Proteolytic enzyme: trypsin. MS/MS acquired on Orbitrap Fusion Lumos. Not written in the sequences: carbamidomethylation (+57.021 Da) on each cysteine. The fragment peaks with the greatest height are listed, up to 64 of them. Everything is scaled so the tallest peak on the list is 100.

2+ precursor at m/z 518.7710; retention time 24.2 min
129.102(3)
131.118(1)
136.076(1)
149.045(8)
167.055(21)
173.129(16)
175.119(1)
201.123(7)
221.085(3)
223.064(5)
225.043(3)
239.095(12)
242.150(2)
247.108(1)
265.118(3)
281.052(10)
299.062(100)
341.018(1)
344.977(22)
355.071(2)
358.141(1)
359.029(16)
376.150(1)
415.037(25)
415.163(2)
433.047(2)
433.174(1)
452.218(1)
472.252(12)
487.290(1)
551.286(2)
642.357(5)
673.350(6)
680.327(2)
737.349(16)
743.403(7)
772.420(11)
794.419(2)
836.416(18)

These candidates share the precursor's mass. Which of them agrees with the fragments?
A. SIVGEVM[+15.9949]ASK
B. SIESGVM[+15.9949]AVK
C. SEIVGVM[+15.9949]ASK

It's A: SIVGEVM[+15.9949]ASK.

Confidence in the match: confident, 99%
Interpreted peaks: y4 at 452.218; y5 at 551.286; y6 at 680.327; y7 at 737.349; y8 at 836.416; b2 at 201.123; y1-H2O at 129.102; y5-CH4SO at 487.290; y7-CH4SO at 673.350; y8-CH4SO at 772.420; a2 at 173.129